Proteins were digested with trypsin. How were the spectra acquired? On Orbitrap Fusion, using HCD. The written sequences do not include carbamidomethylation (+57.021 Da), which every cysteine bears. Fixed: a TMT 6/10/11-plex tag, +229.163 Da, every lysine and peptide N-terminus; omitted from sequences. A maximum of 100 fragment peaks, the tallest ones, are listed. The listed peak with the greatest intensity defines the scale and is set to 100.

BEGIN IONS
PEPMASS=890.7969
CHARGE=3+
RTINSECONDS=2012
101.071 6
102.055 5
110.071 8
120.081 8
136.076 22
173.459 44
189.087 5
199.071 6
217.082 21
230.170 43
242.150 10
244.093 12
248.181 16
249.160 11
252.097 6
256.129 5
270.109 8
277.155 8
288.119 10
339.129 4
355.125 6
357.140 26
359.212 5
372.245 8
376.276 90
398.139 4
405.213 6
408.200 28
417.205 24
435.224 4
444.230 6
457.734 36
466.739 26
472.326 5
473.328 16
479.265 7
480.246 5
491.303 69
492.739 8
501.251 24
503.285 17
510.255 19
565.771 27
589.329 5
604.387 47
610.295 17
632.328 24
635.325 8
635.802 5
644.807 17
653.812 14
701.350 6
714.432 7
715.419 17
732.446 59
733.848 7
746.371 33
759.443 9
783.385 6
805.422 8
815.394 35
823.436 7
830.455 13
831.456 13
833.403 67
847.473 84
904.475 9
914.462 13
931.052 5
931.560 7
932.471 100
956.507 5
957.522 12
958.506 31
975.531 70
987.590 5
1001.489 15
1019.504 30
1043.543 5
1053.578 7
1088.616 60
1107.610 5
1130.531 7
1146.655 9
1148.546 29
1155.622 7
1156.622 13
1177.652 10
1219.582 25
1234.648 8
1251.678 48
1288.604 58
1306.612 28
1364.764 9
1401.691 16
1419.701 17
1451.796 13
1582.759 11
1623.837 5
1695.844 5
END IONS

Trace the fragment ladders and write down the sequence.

Given a precursor m/z of 890.7969 and a charge of 3+, the neutral mass equals 2669.369 Da.

We read the y series from the C-terminus, starting from water plus a proton (19.018):
y1 376.276: +357.258 = K(+229.16)
y2 491.303: +115.027 = D
y3 604.387: +113.084 = L/I
y4 732.446: +128.059 = Q
y5 847.473: +115.027 = D
y6 975.531: +128.058 = Q
y7 1088.616: +113.085 = L/I
y8 1251.678: +163.062 = Y
y9 1364.764: +113.086 = L/I
y10 1451.796: +87.032 = S
Subtract the last y ion from the whole peptide (MH+): 1218.58 = a gap, left open

b series, N-terminal residue first, counted from a proton (1.007):
b2 372.245: +371.238 = perhaps A + A, after taking off the terminal +229.16
b3 503.285: +131.040 = M
b4 632.328: +129.043 = E
b5 746.371: +114.043 = N
b6 833.403: +87.032 = S
b7 932.471: +99.068 = V
b8 1019.504: +87.033 = S
b9 1148.546: +129.042 = E
b10 1219.582: +71.036 = A
b11 1306.612: +87.030 = S
b12 1419.701: +113.089 = L/I
b13 1582.759: +163.058 = Y
b14 1695.844: +113.085 = L/I

The steps fix (371.238 Da)MENSVSEASLYLQDQLDK, where a mass stands for residues that they leave open. I and L are not distinguished.

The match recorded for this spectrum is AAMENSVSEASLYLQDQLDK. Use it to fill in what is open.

371.238: [TMT6plex]-AA, 371.237 by calculation
Total: 2669.362 Da calculated, 2669.369 Da from the precursor.

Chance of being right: 99%
Matched peaks: Imm-Q (101.071), Imm-E (102.055), Imm-Y (136.076), internal-SE-CO (189.087), internal-SE-H2O (199.071), internal-SE (217.082), cleaved tag (230.170), internal-LQ (242.150), internal-EN (244.093), internal-LY-CO (249.160), internal-SEA-H2O (270.109), internal-LY (277.155), internal-SEA (288.119), b2 (372.245), y1 (376.276), internal-YLQ (405.213), internal-ASLY (435.224), y6-H2O^2 (479.265), y2 (491.303), b3 (503.285), y3 (604.387), b4 (632.328), y4-H2O (714.432), y4-NH3 (715.419), y4 (732.446), b5 (746.371), b6-H2O (815.394), b6 (833.403), y5 (847.473), a7 (904.475), b7-H2O (914.462), b7 (932.471), y6-H2O (957.522), y6-NH3 (958.506), y6 (975.531), b8-H2O (1001.489), b8 (1019.504), y7 (1088.616), b9-H2O (1130.531), b9 (1148.546), b10 (1219.582), y8-NH3 (1234.648), y8 (1251.678), b11-H2O (1288.604), b11 (1306.612), y9 (1364.764), b12-H2O (1401.691), b12 (1419.701), y10 (1451.796), b13 (1582.759), b14 (1695.844)